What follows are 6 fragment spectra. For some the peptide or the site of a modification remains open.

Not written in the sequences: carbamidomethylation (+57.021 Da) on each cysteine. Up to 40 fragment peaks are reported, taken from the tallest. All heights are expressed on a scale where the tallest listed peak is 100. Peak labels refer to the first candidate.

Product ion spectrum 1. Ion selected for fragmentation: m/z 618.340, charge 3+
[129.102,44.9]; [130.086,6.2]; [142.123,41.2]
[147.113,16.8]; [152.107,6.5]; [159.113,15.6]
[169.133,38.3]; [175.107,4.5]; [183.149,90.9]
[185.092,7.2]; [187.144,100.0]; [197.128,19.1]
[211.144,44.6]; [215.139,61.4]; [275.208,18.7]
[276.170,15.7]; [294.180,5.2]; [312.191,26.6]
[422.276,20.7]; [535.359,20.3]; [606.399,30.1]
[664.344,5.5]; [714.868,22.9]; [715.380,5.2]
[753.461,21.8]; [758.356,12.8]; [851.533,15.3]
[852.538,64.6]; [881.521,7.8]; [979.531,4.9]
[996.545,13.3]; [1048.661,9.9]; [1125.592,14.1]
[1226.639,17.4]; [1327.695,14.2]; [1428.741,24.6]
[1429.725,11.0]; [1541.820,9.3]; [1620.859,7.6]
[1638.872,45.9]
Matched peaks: [(147.113, "y1"), (275.208, "y2"), (422.276, "y3"), (535.359, "y4"), (606.399, "y5"), (753.461, "y6"), (881.521, "y7"), (996.545, "y8"), (1125.592, "y9"), (1226.639, "y10"), (1327.695, "y11"), (664.344, "y11 2+"), (1428.741, "y12"), (714.868, "y12 2+"), (1541.820, "y13"), (1638.872, "y14"), (215.139, "b2"), (312.191, "b3"), (129.102, "y1-H2O"), (130.086, "y1-NH3"), (979.531, "y8-NH3"), (1620.859, "y14-H2O"), (197.128, "b2-H2O"), (294.180, "b3-H2O"), (187.144, "a2"), (183.149, "internal PL-CO"), (211.144, "internal PL"), (276.170, "internal FK")]
Hits:
1. ITPLTTTEDQFALFKK: 0.99

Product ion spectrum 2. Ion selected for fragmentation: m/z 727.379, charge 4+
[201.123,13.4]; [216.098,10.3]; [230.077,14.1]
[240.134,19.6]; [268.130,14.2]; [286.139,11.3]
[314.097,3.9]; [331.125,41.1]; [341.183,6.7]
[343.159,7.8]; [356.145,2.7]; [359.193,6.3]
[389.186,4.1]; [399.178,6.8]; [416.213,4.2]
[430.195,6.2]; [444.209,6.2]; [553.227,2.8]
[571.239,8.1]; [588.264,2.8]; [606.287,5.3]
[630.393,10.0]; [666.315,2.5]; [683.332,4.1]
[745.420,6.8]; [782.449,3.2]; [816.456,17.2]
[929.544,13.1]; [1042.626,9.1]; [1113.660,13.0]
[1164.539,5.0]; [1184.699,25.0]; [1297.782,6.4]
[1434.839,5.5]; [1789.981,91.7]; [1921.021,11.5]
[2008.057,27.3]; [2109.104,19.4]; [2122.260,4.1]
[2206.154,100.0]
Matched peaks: [(630.393, "y5"), (745.420, "y6"), (816.456, "y7"), (929.544, "y8"), (1042.626, "y9"), (1113.660, "y10"), (1184.699, "y11"), (1297.782, "y12"), (1434.839, "y13"), (782.449, "y14 2+"), (1789.981, "y16"), (1921.021, "y17"), (2008.057, "y18"), (2109.104, "y19"), (2206.154, "y20"), (359.193, "b4"), (588.264, "b6"), (240.134, "b3-H2O"), (341.183, "b4-H2O"), (571.239, "b6-NH3"), (683.332, "b7-H2O"), (201.123, "internal TV"), (216.098, "internal TN"), (230.077, "internal ND"), (268.130, "internal PTS-H2O"), (286.139, "internal PTS"), (331.125, "internal TND"), (343.159, "internal NDI"), (356.145, "internal PEE"), (416.213, "internal TVTN"), (430.195, "internal VTND"), (444.209, "internal TNDI"), (606.287, "internal PEEHL")]
Hits:
1. GTVTNDIPTSMPEEHLAALLADKEVVR: 0.99

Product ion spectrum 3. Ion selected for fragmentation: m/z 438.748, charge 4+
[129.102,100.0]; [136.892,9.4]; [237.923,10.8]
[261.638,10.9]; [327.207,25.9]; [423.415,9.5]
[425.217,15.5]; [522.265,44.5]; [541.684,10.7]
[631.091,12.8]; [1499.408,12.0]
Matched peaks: [(425.217, "y3"), (522.265, "y4"), (261.638, "y4 2+"), (327.207, "b3")]
Hits:
1. TKPFKTEVLVSPSYR: 0.60

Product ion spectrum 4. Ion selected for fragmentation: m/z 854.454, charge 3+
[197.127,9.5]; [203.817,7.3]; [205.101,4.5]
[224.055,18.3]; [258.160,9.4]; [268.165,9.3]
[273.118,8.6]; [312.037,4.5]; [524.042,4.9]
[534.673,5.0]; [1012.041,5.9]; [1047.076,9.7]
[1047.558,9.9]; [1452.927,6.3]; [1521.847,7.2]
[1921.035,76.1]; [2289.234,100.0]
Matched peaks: [(1921.035, "y16"), (1047.076, "y18 2+"), (2289.234, "y20"), (273.118, "b3"), (258.160, "y2-H2O"), (197.127, "internal PV"), (268.165, "internal PVA")]
Hits:
1. SGQPVATPVWFTIDGDRLFVVTR: 0.60

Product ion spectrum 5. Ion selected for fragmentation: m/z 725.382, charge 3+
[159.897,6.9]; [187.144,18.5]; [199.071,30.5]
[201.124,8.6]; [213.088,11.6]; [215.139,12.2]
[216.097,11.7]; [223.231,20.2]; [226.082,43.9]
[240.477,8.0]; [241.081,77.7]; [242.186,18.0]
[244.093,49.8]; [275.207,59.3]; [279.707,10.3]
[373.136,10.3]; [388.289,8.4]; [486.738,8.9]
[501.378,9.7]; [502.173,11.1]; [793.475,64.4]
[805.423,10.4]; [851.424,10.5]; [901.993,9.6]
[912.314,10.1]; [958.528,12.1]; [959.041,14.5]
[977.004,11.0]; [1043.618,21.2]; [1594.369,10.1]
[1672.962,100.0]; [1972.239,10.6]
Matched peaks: [(275.207, "y2"), (388.289, "y3"), (501.378, "y4"), (793.475, "y6"), (1043.618, "y8"), (1672.962, "y14"), (958.528, "y16 2+"), (373.136, "b3"), (502.173, "b4"), (241.081, "b2-H2O"), (201.124, "internal SL"), (216.097, "internal EN-CO"), (226.082, "internal EN-H2O"), (242.186, "internal LK"), (244.093, "internal EN")]
Hits:
1. [+42.0106]-SENESDVSLKHIYELLKK: 0.90

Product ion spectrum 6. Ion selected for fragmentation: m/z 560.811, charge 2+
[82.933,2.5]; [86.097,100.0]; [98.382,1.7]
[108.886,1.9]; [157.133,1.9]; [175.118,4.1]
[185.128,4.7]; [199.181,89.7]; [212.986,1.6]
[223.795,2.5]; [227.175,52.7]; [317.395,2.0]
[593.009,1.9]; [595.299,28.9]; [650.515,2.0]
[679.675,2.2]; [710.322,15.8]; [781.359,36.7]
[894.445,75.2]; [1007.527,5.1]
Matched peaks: [(175.118, "y1"), (595.299, "y4"), (710.322, "y5"), (781.359, "y6"), (894.445, "y7"), (1007.527, "y8"), (227.175, "b2"), (199.181, "a2"), (157.133, "internal LA-CO"), (185.128, "internal LA"), (86.097, "imm L/I")]
Hits:
1. LLLADSWFR: 0.99

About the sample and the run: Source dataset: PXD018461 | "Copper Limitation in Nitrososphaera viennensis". Sample source (organism): Nitrososphaera viennensis EN76. Peptides were generated by digestion with trypsin. Spectra from Q Exactive Plus. Where isotope peaks gave a fragment's charge, it was converted to its singly charged m/z.